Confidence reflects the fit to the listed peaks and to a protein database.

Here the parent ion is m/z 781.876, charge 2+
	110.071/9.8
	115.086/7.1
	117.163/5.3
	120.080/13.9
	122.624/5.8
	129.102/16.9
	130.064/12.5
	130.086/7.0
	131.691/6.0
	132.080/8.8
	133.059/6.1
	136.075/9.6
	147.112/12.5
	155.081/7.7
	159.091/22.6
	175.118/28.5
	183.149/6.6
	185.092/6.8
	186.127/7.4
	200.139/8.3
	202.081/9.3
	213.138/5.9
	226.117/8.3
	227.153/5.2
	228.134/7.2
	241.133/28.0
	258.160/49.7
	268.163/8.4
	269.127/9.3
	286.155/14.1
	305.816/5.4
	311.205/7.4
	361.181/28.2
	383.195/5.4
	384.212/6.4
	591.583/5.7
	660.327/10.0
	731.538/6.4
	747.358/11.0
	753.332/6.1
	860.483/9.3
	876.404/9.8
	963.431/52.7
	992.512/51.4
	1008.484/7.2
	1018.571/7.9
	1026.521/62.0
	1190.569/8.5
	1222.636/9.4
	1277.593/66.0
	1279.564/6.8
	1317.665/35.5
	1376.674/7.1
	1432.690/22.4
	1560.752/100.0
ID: WVSNISETLGDGER 0.99
Mods: none
Chemical formula: C66H103N19O25
Source protein: Dystonin (Dst, A0A8I5ZQD4)
Location: 1629-1642
Order taken from the database: N4-I5, T8-D11, G12-E13
Peaks accounted for: 159.091 (imm(W)); 175.118 (y1); 258.160 (a2); 286.155 (b2); 361.181 (y3); 747.358 (y7); 876.404 (y8); 963.431 (y9); 1190.569 (y11); 1277.593 (y12); 1376.674 (y13)

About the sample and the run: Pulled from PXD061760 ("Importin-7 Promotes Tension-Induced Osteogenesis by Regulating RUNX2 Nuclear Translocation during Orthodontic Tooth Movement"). The sample was taken from Rattus norvegicus. The proteins had been digested by trypsin. The measurements were made on Q Exactive. Processing: isotope clusters collapsed and converted to charge 1; other peaks left as measured.